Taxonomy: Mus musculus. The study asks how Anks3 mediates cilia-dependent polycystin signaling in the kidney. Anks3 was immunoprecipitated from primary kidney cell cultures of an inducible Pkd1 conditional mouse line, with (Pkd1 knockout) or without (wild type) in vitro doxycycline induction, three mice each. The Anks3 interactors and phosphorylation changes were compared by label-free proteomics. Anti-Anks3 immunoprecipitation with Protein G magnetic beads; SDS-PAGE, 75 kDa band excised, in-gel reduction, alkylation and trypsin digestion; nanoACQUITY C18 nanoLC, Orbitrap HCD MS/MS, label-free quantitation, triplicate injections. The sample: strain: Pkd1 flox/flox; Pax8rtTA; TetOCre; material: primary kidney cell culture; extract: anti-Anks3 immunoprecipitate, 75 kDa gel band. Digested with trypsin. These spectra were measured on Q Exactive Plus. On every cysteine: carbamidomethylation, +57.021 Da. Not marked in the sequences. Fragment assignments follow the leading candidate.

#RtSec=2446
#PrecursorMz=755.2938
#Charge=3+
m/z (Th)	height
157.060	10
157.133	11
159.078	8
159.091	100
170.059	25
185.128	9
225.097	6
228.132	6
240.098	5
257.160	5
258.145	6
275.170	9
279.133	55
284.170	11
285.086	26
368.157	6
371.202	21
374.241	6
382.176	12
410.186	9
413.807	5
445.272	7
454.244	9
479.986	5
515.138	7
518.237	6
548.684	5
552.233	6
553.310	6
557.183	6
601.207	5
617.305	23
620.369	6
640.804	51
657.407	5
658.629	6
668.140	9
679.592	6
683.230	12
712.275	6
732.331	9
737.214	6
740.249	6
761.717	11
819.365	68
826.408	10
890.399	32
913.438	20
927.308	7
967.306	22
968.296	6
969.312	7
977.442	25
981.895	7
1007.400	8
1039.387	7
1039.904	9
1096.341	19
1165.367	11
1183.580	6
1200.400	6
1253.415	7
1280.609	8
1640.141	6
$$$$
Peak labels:
284.170 y(2)
371.202 y(3)
518.237 y(4)
617.305 y(5)
732.331 y(6)
819.365 y(7)
410.186 y(7)++
890.399 y(8)
977.442 y(9)
1039.387 y(19)++
557.183 b(9)++
1200.400 b(10)
553.310 y(5)-CH4SO
913.438 y(9)-CH4SO
1007.400 y(19)-CH4SO++
159.091 immonium W
What it could be:
#1 WDDDAHEDESSSASDVM[Oxidation]SHK (prob. 99%)
Chemical formula: C90H130N26O41S | Matched intensity: 41% | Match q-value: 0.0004 | From protein: Rab11 family-interacting protein 1 (Rab11fip1, Q9D620) | Residues: 259-278 | Protein's organism: Mus musculus | Measured neutral mass: 2262.860 Da | Specificity: one end was not made by the enzyme | Residues whose order the peaks leave open: D2-E9, H19-K20